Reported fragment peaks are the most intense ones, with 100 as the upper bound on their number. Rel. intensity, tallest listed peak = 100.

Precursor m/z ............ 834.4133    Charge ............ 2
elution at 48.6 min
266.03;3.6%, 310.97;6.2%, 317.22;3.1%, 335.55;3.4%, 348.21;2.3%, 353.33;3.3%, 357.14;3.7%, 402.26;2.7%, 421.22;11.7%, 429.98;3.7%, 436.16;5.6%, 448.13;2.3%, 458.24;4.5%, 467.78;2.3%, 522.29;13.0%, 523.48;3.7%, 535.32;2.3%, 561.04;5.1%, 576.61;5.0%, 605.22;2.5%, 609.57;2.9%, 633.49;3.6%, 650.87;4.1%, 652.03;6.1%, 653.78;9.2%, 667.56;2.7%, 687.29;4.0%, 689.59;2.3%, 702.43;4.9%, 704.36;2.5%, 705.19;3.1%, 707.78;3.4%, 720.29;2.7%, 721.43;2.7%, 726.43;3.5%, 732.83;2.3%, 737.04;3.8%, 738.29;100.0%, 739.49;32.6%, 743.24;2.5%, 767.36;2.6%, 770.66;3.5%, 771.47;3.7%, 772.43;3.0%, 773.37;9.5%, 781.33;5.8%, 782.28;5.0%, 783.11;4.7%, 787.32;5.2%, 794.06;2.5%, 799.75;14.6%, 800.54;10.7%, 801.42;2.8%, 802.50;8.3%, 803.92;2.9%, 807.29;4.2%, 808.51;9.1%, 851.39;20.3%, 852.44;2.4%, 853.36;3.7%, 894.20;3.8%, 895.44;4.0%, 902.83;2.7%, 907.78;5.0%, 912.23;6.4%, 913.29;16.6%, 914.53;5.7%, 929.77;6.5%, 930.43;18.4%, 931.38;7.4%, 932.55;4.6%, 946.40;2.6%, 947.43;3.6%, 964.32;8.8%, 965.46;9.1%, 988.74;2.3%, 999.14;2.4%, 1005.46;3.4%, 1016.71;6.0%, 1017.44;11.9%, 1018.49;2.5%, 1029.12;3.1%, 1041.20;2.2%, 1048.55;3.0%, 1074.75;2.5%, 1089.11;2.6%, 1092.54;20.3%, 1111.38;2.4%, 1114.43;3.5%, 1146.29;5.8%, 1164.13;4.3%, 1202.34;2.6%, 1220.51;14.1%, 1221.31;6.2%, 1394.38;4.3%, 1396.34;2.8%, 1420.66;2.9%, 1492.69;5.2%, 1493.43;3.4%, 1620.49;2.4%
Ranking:
1. C(+57.02)SSLQQLISETM(+15.99)VR - 0.99
Mods: carbamidomethylation on C1 and oxidation on M12
Calculated mass: 1666.8018 Da
Error: +6.1 ppm
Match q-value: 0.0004
Source protein: Ryanodine receptor 2 (Ryr2, E9Q401)
Position in protein: 2054-2067
Organism: Mus musculus
Neutral mass: 1666.812 Da
Peak labels: y3 (421.22), y4 (522.29), y6 (738.29), y7 (851.39), y8 (964.32), y9 (1092.54), y10 (1220.51), y12 (1420.66), b4 (448.13), b6 (704.36), b8 (930.43), b9 (1017.44), y6-H2O (720.29), y8-H2O (946.40), y8-NH3 (947.43), b6-NH3 (687.29), b8-NH3 (913.29), y4 13C (523.48), y7 13C (852.44), b8 13C (931.38), b9 13C (1018.49)

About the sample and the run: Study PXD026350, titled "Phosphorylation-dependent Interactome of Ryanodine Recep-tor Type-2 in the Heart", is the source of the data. The sample was taken from Mus musculus. Conditions of this sample: material: heart ventricle lysate. Digest: trypsin. Acquisition: CID on LTQ Orbitrap Discovery. The fragment scans are low resolution (about ±0.5 m/z).